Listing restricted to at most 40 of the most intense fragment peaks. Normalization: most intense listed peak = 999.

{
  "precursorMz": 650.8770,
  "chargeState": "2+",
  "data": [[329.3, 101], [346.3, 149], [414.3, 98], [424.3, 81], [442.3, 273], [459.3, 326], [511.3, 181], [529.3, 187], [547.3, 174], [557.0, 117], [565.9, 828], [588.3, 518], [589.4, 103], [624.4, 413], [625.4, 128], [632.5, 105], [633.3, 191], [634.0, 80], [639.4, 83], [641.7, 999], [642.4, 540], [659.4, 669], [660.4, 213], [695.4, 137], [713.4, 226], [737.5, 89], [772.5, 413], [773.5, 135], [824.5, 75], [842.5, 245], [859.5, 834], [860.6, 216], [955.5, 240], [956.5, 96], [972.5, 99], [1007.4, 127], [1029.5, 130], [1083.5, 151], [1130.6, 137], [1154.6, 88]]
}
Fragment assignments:
346.3  y3
459.3  y4
588.3  y5
659.4  y6
772.5  y7
859.5  y8
972.5  y9
1029.5  y10
1130.6  y11
565.9  y11++
329.3  b4
442.3  b5
529.3  b6
713.4  b8
842.5  b9
955.5  b10
1083.5  b11
1154.6  b12
557.0  y11-H2O++
424.3  b5-H2O
511.3  b6-H2O
624.4  b7-H2O
695.4  b8-H2O
824.5  b9-H2O
414.3  a5
641.7  p-H2O++
589.4  y5 isotope
625.4  b7-H2O isotope
660.4  y6 isotope
773.5  y7 isotope
860.6  y8 isotope
956.5  b10 isotope
Possible peptides:
- AVTGLSLAEIQAK (high)
Elemental formula: C57H101N15O19; Calculated monoisotopic mass: 1299.7398 Da; Mass error: -0.3 ppm; Matched intensity: 86%; Cleavages seen: 11 of 12; Order not fixed by the main ion series: A1-V2

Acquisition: Origin (species): Magallana gigas. Proteins were cut into peptides with trypsin. Fragments were measured at unit resolution, so match them within 0.5 m/z.